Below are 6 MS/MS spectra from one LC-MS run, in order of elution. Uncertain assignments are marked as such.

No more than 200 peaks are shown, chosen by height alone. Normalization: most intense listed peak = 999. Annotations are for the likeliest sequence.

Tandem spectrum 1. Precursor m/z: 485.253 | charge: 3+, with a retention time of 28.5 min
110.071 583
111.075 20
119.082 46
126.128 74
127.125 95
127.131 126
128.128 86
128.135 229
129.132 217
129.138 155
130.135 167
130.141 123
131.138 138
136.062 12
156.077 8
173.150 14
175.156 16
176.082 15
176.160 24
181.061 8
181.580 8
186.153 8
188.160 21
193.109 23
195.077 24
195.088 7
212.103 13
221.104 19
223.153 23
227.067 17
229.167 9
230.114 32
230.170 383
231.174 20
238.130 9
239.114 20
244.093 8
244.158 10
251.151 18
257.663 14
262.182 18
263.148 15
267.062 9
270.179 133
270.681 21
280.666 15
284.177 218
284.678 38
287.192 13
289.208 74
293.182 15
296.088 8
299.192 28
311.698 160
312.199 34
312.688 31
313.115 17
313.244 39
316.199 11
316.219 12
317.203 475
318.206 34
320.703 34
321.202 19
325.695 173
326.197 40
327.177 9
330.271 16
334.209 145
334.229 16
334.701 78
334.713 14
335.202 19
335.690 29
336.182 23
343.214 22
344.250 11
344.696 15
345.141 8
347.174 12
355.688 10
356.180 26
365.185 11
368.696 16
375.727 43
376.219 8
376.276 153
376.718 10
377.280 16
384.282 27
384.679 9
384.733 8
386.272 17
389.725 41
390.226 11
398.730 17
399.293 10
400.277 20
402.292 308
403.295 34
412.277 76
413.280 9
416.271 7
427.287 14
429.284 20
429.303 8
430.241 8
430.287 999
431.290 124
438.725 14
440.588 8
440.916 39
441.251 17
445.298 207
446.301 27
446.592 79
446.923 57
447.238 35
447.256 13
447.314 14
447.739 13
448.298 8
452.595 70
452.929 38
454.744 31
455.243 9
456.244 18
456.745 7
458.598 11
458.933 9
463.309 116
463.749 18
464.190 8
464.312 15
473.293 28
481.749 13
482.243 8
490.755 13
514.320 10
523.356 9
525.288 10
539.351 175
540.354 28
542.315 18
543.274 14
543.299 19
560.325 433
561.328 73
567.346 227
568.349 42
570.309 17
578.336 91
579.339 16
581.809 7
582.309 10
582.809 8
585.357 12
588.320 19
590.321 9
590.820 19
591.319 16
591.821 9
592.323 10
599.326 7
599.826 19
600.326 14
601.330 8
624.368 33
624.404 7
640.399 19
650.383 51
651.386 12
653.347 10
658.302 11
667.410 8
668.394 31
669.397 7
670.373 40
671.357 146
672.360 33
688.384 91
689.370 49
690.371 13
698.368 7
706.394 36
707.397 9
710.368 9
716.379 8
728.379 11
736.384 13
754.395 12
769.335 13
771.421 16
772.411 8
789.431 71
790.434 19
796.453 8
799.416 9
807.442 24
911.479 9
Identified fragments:
- immonium H, 110.07
- immonium H isotope, 111.08
- reporter, 126.13
- reporter, 127.13
- reporter, 127.13
- reporter, 128.13
- reporter, 128.14
- reporter, 129.13
- reporter, 129.14
- reporter, 130.14
- reporter, 130.14
- reporter, 131.14
- internal TQ-H2O, 212.10
- internal HT-H2O, 221.10
- y2-H3PO4 2+, 223.15
- internal TQ, 230.11
- cleaved tag, 230.17
- cleaved tag isotope, 231.17
- internal HT, 239.11
- internal QD, 244.09
- internal LH, 251.15
- y3-H3PO4 2+, 280.67
- b3 2+, 284.18
- b3 2+ isotope, 284.68
- a1, 289.21
- b1, 317.20
- b1 isotope, 318.21
- b4-H2O 2+, 325.70
- b4-H2O 2+ isotope, 326.20
- b4 2+, 334.70
- b4 2+ isotope, 335.20
- y4-H3PO4 2+, 344.70
- internal TQD, 345.14
- y1, 376.28
- y1 isotope, 377.28
- y4-H2O 2+, 384.68
- b5-H2O 2+, 389.73
- b5-H2O 2+ isotope, 390.23
- b5 2+, 398.73
- a2, 402.29
- a2 isotope, 403.30
- b2-H2O, 412.28
- b2-H2O isotope, 413.28
- b2, 430.29
- b2 isotope, 431.29
- y2-H3PO4, 445.30
- y2-H3PO4 isotope, 446.30
- b6-H2O 2+, 447.24
- b6-H2O 2+ isotope, 447.74
- precursor-H3PO4 3+, 452.60
- precursor-H3PO4 3+ isotope, 452.93
- b6 2+, 456.24
- b6 2+ isotope, 456.75
- y6-H3PO4 2+, 463.75
- b7-H3PO4 2+, 490.76
- a3, 539.35
- a3 isotope, 540.35
- y2, 543.27
- y3-H3PO4, 560.33
- y3-H3PO4 isotope, 561.33
- b3, 567.35
- b3 isotope, 568.35
- a4, 640.40
- b4-H2O, 650.38
- b4-H2O isotope, 651.39
- y3, 658.30
- b4, 668.39
- b4 isotope, 669.40
- y4-H3PO4, 688.38
- y4-NH3, 769.34
- y5-H3PO4, 789.43
- y5-H3PO4 isotope, 790.43
- b5, 796.45
- b6, 911.48
Peptide call: (tmt)-SLHTQDS(ph)K(tmt)
Assignment confidence: very strong, 98%
Lower-ranked matches: none

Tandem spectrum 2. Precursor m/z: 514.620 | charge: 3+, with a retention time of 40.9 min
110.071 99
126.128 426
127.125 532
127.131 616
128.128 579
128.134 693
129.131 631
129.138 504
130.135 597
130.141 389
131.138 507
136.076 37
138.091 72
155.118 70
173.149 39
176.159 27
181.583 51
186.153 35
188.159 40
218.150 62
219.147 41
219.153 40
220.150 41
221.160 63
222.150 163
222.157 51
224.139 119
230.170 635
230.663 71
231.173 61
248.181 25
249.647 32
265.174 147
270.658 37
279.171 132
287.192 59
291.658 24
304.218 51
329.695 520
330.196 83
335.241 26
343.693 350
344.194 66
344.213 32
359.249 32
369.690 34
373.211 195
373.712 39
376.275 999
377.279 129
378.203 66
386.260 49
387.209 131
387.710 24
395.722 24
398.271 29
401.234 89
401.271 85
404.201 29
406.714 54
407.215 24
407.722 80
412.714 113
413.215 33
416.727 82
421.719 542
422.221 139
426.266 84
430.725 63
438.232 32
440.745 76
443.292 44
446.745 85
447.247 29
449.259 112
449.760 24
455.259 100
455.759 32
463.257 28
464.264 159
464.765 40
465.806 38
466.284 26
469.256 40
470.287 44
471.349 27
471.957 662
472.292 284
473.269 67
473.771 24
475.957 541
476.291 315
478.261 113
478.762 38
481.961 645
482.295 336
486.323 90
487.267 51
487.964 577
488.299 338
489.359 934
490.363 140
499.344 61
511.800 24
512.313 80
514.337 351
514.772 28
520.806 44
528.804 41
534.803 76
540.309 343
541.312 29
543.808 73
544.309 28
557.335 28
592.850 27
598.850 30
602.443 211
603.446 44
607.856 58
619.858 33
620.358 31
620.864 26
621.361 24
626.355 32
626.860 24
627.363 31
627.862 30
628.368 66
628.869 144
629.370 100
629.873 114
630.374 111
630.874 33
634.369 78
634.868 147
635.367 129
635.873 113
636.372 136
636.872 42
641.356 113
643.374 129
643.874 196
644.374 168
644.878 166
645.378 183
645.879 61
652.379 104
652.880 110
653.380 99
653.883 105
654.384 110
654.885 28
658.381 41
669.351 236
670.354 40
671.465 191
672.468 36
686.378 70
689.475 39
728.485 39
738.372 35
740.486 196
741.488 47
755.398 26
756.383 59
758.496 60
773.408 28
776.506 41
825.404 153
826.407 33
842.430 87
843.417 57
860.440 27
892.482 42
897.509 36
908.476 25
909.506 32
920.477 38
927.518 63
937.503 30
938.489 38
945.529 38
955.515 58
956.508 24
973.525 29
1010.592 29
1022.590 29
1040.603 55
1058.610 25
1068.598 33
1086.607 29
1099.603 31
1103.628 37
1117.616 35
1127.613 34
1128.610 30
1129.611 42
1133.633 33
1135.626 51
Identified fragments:
- reporter, 126.13
- reporter, 127.13
- reporter, 127.13
- reporter, 128.13
- reporter, 128.13
- reporter, 129.13
- reporter, 129.14
- reporter, 130.14
- reporter, 130.14
- reporter, 131.14
- b2 2+, 222.15
- cleaved tag, 230.17
- cleaved tag isotope, 231.17
- b3-NH3 2+, 270.66
- b3 2+, 279.17
- b1, 287.19
- b4 2+, 343.69
- b4 2+ isotope, 344.19
- y1-NH3, 359.25
- y1, 376.28
- y1 isotope, 377.28
- b5-H2O 2+, 378.20
- b5 2+, 387.21
- b5 2+ isotope, 387.71
- b6-H3PO4 2+, 421.72
- b6-H3PO4 2+ isotope, 422.22
- b2-NH3, 426.27
- b2, 443.29
- y2-H2O, 471.35
- b7-H3PO4 2+, 478.26
- b7-H3PO4 2+ isotope, 478.76
- precursor-H3PO4 3+, 481.96
- precursor-H3PO4 3+ isotope, 482.30
- y2, 489.36
- y2 isotope, 490.36
- b8-H3PO4 2+, 534.80
- b3-NH3, 540.31
- b3-NH3 isotope, 541.31
- b3, 557.34
- y3, 602.44
- y3 isotope, 603.45
- a4, 658.38
- b4-NH3, 669.35
- b4-NH3 isotope, 670.35
- y4-H3PO4, 671.47
- y4-H3PO4 isotope, 672.47
- b4, 686.38
- b5-H2O, 755.40
- b5-NH3, 756.38
- y5-H3PO4, 758.50
- b5, 773.41
- b6-H3PO4, 842.43
- b7-H3PO4, 955.52
- b8-H3PO4, 1068.60
Peptide call: (tmt)-GRNESS(ph)IIK(tmt)
Assignment confidence: moderate, 70%
Lower-ranked matches: (tmt)-GRNES(ph)SIIK(tmt), very weak, 30%
Same sequence; the site is what is uncertain.

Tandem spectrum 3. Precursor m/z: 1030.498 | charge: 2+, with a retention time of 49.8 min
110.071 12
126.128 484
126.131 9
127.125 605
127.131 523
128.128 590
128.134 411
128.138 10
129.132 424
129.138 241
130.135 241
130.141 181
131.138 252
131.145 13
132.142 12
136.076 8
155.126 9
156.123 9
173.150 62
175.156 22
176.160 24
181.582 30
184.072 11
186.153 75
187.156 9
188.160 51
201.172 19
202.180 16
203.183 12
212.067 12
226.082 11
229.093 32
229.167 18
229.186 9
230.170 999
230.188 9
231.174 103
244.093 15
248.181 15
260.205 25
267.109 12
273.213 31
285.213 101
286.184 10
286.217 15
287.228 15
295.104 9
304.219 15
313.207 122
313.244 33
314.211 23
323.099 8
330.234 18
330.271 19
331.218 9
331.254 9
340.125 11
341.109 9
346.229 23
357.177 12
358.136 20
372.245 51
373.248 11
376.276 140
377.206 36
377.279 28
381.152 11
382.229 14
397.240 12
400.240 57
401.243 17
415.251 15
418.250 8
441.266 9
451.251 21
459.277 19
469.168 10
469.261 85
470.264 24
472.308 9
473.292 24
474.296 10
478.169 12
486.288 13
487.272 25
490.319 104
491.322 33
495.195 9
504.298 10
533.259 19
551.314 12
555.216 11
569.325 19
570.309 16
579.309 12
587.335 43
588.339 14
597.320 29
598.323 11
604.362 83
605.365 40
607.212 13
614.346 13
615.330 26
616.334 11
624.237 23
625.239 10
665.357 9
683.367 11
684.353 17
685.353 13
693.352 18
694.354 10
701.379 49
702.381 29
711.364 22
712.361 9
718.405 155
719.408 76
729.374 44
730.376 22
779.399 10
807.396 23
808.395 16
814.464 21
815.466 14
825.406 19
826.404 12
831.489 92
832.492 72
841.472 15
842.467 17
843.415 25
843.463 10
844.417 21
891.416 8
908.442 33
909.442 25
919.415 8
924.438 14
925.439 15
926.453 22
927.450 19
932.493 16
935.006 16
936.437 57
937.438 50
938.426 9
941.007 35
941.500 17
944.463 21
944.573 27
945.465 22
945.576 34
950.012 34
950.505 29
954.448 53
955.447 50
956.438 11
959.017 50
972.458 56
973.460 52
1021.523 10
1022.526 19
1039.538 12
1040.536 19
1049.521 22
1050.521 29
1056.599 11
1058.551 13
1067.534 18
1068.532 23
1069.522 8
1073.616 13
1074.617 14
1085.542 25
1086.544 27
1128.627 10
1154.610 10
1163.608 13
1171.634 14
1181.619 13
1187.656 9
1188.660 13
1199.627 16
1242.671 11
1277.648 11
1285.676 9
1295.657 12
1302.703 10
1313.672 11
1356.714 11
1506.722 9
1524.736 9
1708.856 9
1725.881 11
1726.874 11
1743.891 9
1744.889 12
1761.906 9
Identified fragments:
- reporter, 126.13
- reporter, 126.13
- reporter, 127.13
- reporter, 127.13
- reporter, 128.13
- reporter, 128.13
- reporter, 128.14
- reporter, 129.13
- reporter, 129.14
- reporter, 130.14
- reporter, 130.14
- reporter, 131.14
- reporter, 131.15
- reporter isotope, 132.14
- cleaved tag, 230.17
- cleaved tag isotope, 231.17
- y1, 376.28
- b1, 377.21
- y1 isotope, 377.28
- b2-CH4SO, 400.24
- b2-CH4SO isotope, 401.24
- y2-H2O, 472.31
- y2-NH3, 473.29
- y2-NH3 isotope, 474.30
- y2, 490.32
- y2 isotope, 491.32
- b3-H3PO4, 533.26
- y3-NH3, 587.34
- y3-NH3 isotope, 588.34
- y3, 604.36
- y3 isotope, 605.37
- y4-NH3, 701.38
- y4-NH3 isotope, 702.38
- y4, 718.41
- y4 isotope, 719.41
- y5-NH3, 814.46
- y5-NH3 isotope, 815.47
- y5, 831.49
- y5 isotope, 832.49
- y6, 944.57
- y7-NH3, 1056.60
- y7, 1073.62
- y7 isotope, 1074.62
- y8, 1187.66
Peptide call: (tmt)-M(ox)SS(ph)QNNEIINNNK(tmt)
Assignment confidence: weak, 60%
Lower-ranked matches: (tmt)-M(ox)S(ph)SQNNEIINNNK(tmt), very weak, 35%
Same sequence; the site is what is uncertain.

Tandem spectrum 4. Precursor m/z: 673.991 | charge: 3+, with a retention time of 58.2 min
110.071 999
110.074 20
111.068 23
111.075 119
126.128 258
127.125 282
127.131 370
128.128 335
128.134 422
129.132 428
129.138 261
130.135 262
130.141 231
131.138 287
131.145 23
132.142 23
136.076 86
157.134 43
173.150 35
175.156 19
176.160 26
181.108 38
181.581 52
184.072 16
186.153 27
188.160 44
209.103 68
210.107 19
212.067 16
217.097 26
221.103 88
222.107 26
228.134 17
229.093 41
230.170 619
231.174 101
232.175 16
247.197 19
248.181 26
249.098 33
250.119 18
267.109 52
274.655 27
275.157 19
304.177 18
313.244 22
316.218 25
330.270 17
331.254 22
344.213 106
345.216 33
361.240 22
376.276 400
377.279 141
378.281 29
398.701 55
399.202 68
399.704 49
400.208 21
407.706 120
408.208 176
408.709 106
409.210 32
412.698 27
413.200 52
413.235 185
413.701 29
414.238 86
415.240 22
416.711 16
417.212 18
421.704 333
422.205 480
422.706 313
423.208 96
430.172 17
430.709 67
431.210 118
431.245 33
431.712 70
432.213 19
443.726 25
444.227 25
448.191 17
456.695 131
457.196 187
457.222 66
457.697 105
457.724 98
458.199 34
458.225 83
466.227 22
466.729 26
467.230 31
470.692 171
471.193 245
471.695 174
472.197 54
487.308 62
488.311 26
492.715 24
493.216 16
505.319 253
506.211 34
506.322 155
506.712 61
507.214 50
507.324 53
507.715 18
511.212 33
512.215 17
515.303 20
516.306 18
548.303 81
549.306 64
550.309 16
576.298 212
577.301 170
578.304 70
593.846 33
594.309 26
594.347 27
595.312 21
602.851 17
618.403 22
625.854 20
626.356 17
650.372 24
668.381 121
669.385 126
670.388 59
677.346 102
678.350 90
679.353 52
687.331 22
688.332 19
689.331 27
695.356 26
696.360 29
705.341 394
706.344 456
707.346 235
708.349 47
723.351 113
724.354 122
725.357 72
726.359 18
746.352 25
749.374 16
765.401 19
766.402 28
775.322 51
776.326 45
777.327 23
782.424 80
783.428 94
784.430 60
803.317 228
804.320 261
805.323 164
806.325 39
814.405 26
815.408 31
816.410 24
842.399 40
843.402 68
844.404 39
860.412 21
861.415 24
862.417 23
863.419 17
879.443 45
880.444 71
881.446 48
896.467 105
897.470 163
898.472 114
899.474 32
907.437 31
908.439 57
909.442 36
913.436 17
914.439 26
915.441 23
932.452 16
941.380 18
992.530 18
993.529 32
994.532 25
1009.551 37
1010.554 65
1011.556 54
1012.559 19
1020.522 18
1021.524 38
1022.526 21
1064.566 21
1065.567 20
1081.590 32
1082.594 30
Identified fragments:
- immonium H, 110.07
- immonium H isotope, 111.08
- reporter, 126.13
- reporter, 127.13
- reporter, 127.13
- reporter, 128.13
- reporter, 128.13
- reporter, 129.13
- reporter, 129.14
- reporter, 130.14
- reporter, 130.14
- reporter, 131.14
- reporter, 131.15
- reporter isotope, 132.14
- immonium Y, 136.08
- internal HA-CO, 181.11
- internal HA, 209.10
- internal HA isotope, 210.11
- internal IN, 228.13
- internal NN, 229.09
- cleaved tag, 230.17
- cleaved tag isotope, 231.17
- cleaved tag 2nd isotope, 232.18
- internal EH-H2O, 249.10
- internal EH, 267.11
- a1, 316.22
- b1, 344.21
- b1 isotope, 345.22
- y1, 376.28
- y1 isotope, 377.28
- y1 2nd isotope, 378.28
- b2-H3PO4, 413.24
- b2-H3PO4 isotope, 414.24
- b2-H3PO4 2nd isotope, 415.24
- b5-H3PO4 2+, 421.70
- internal YEH, 430.17
- b6-H3PO4 2+, 457.22
- b5 2+, 470.69
- y2-H2O, 487.31
- y2-H2O isotope, 488.31
- y2, 505.32
- b6 2+, 506.21
- y2 isotope, 506.32
- y2 2nd isotope, 507.32
- b2, 511.21
- b2 isotope, 512.22
- b3-H3PO4, 576.30
- y3-H2O, 650.37
- y3, 668.38
- b4-H3PO4, 705.34
- y4-NH3, 765.40
- a4, 775.32
- a4 isotope, 776.33
- a4 2nd isotope, 777.33
- y4, 782.42
- b4, 803.32
- b5-H3PO4, 842.40
- y5-NH3, 879.44
- y5, 896.47
- b6-H3PO4, 913.44
- y6-NH3, 992.53
- y6, 1009.55
Peptide call: (tmt)-NS(ph)YEHAINNYEK(tmt)
Assignment confidence: very strong, 99%
Lower-ranked matches: none

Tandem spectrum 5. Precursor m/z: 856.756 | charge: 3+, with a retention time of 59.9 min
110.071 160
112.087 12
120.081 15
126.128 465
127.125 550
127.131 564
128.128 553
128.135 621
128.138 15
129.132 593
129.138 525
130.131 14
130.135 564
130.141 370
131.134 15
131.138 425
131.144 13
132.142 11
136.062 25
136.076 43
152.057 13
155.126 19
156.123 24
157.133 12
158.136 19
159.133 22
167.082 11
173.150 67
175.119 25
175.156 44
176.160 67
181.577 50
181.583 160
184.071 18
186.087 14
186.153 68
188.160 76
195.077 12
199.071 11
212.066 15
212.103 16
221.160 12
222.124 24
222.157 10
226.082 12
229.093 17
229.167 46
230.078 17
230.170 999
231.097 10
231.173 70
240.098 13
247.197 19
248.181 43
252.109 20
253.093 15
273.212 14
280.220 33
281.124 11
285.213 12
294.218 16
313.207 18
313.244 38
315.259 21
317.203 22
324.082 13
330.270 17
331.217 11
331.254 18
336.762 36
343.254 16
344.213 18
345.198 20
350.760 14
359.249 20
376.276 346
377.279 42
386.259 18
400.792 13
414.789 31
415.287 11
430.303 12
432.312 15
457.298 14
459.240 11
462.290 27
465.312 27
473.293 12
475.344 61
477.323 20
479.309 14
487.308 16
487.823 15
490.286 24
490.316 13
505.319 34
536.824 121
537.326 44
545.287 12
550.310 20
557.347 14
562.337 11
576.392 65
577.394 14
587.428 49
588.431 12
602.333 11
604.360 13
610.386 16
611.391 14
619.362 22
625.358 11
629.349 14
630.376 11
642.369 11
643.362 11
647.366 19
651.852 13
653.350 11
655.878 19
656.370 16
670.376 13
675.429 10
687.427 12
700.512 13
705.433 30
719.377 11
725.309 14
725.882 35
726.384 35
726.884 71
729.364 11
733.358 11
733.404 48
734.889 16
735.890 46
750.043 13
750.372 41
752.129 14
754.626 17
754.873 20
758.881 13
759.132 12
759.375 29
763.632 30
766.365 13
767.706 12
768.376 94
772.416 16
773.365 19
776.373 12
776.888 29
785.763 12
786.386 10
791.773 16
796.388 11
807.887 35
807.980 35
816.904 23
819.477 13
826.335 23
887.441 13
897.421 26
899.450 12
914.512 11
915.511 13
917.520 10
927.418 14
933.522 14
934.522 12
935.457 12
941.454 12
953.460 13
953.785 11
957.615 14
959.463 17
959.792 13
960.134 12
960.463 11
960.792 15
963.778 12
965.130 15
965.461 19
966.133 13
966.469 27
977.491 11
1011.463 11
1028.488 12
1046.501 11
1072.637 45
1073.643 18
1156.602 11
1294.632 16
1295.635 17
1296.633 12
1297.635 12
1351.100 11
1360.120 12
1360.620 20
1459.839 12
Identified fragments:
- reporter, 126.13
- reporter, 127.13
- reporter, 127.13
- reporter, 128.13
- reporter, 128.14
- reporter, 128.14
- reporter, 129.13
- reporter, 129.14
- reporter, 130.13
- reporter, 130.14
- reporter, 130.14
- reporter, 131.13
- reporter, 131.14
- reporter, 131.14
- reporter isotope, 132.14
- cleaved tag, 230.17
- cleaved tag isotope, 231.17
- b1 2+, 294.22
- y4-H2O 2+, 344.21
- b2 2+, 350.76
- y1-NH3, 359.25
- y1, 376.28
- y1 isotope, 377.28
- b3 2+, 414.79
- b3 2+ isotope, 415.29
- y2, 475.34
- b4 2+, 479.31
- b5 2+, 536.82
- b5 2+ isotope, 537.33
- y3, 576.39
- y3 isotope, 577.39
- b1, 587.43
- b1 isotope, 588.43
- y4-H2O, 687.43
- b2, 700.51
- y4, 705.43
- y5, 819.48
- y6-H2O, 915.51
- y6, 933.52
- y6 isotope, 934.52
- b4, 957.62
- b5, 1072.64
- b5 isotope, 1073.64
Peptide call: (tmt)-K(tmt)IQEDS(ph)S(ph)TQNNETVK(tmt)
Assignment confidence: weak, 40%
Lower-ranked matches: (tmt)-K(tmt)IQEDSS(ph)T(ph)QNNETVK(tmt), very weak, 30%; (tmt)-K(tmt)IQEDS(ph)ST(ph)QNNETVK(tmt), very weak, 25%
Same sequence; the site is what is uncertain.

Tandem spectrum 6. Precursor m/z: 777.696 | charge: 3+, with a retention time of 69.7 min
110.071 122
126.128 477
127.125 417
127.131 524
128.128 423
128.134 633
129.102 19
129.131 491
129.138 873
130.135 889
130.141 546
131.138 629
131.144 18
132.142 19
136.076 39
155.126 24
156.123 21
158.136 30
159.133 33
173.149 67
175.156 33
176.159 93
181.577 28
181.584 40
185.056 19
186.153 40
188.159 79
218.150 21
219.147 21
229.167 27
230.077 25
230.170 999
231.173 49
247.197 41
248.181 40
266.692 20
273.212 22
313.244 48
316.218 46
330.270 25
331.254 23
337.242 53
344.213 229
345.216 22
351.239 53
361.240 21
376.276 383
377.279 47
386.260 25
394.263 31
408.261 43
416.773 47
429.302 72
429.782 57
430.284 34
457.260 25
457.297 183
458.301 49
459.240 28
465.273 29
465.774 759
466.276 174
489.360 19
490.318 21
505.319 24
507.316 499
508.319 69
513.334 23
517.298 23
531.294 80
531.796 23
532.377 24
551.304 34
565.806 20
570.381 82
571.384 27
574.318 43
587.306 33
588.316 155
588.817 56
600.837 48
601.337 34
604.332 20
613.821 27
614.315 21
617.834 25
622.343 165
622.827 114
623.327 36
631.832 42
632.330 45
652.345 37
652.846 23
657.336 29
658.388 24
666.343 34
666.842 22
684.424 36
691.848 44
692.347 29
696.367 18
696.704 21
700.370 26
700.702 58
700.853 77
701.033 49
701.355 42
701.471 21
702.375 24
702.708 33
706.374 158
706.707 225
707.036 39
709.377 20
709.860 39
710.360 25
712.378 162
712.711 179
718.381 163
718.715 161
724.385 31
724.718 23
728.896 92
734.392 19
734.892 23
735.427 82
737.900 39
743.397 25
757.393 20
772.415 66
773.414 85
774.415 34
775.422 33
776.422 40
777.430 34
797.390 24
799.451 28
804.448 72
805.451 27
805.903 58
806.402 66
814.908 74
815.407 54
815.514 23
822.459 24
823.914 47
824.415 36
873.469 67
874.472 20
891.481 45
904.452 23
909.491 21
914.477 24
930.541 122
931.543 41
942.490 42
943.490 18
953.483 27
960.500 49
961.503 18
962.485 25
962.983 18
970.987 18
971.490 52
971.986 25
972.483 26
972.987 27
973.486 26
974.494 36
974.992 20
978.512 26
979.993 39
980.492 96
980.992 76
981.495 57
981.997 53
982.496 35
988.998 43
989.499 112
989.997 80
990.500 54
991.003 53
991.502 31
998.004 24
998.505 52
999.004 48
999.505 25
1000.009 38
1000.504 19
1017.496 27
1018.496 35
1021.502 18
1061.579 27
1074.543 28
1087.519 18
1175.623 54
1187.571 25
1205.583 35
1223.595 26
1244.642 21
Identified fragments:
- reporter, 126.13
- reporter, 127.13
- reporter, 127.13
- reporter, 128.13
- reporter, 128.13
- reporter, 129.13
- reporter, 129.14
- reporter, 130.14
- reporter, 130.14
- reporter, 131.14
- reporter, 131.14
- reporter isotope, 132.14
- cleaved tag, 230.17
- cleaved tag isotope, 231.17
- a1, 316.22
- b1, 344.21
- b1 isotope, 345.22
- b2 2+, 351.24
- y1, 376.28
- y1 isotope, 377.28
- b3 2+, 408.26
- b4-NH3 2+, 457.26
- b4 2+, 465.77
- b4 2+ isotope, 466.28
- y2, 507.32
- y2 isotope, 508.32
- b5 2+, 531.29
- b5 2+ isotope, 531.80
- b6 2+, 588.32
- b6 2+ isotope, 588.82
- y3-H2O, 604.33
- y3, 622.34
- b7-H3PO4 2+, 622.83
- b7-H3PO4 2+ isotope, 623.33
- b8-H3PO4 2+, 666.34
- b8-H3PO4 2+ isotope, 666.84
- b2, 701.47
- y4, 735.43
- y5-H3PO4, 804.45
- y5-H3PO4 isotope, 805.45
- b3, 815.51
- y6-H3PO4, 891.48
- b4, 930.54
- b4 isotope, 931.54
- b5, 1061.58
- b6, 1175.62
- b7-H3PO4, 1244.64
Peptide call: (tmt)-NK(tmt)NDMNS(ph)SS(ph)LDMK(tmt)
Assignment confidence: strong, 90%
Lower-ranked matches: (tmt)-NK(tmt)NDMNSS(ph)S(ph)LDMK(tmt), very weak, 5%
Same sequence; the site is what is uncertain.

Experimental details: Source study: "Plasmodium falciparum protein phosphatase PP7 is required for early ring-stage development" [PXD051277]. The sample material stems from Plasmodium falciparum 3D7. Sample details: strain: 3D7 DiCre PP7-HA:loxP; material: schizonts (saponin-lysed parasite pellet); medium: RPMI 1640 with Albumax II in human erythrocytes; extract: SMOAC phosphopeptide enrichment, basic reversed-phase fractionation; tmt channels: vehicle (DMSO) vs rapamycin-induced PP7 disruption, 5 each; fraction: fraction 4. The sample was digested using trypsin. MS/MS on Orbitrap Eclipse, fragmentation by HCD.